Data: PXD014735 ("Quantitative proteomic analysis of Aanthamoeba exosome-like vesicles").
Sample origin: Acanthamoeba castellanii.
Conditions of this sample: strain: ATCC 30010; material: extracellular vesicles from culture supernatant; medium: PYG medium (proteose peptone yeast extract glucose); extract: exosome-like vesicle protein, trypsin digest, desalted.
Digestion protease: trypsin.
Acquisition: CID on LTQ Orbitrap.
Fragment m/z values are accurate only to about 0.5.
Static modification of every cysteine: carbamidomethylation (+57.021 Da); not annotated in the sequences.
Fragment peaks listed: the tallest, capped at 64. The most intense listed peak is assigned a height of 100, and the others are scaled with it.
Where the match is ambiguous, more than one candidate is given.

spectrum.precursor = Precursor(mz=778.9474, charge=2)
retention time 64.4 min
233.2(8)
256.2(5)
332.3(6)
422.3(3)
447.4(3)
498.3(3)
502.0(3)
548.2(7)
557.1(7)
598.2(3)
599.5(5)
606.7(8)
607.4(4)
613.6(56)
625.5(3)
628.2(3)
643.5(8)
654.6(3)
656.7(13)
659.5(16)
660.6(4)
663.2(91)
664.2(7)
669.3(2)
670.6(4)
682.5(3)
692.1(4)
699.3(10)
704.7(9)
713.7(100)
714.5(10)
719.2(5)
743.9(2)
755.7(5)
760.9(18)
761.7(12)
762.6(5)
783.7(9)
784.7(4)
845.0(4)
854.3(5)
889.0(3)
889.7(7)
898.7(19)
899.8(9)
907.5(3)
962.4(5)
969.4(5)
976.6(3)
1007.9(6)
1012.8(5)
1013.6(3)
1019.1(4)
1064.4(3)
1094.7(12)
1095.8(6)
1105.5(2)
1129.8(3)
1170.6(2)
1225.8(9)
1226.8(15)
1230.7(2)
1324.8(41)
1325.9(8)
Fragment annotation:
233.2	y2+
332.3	y3+
659.5	y6+
256.2	b2+
599.5	b5+
670.6	b6+
783.7	b7+
898.7	b8+
1094.7	b10+
1225.8	b11+
613.6	b11++
1324.8	b12+
663.2	b12++
713.7	b13++
704.7	b13-H2O++
660.6	y6+ isotope
784.7	b7+ isotope
899.8	b8+ isotope
1095.8	b10+ isotope
1325.9	b12+ isotope
Possible sequences:
  RVPVFALDPVMVTI: 99%
PTMs: none
Monoisotopic mass: 1555.8796 Da
Error: +0.4 ppm
Intensity explained: 65%
From protein: Leucine-binding protein domain-containing protein (ACA1_109120, L8GCL7)
Organism: Acanthamoeba castellanii
Specificity: one end was not made by the enzyme
Residues the ladder does not order: R1-V2, P3-F5, P9-V10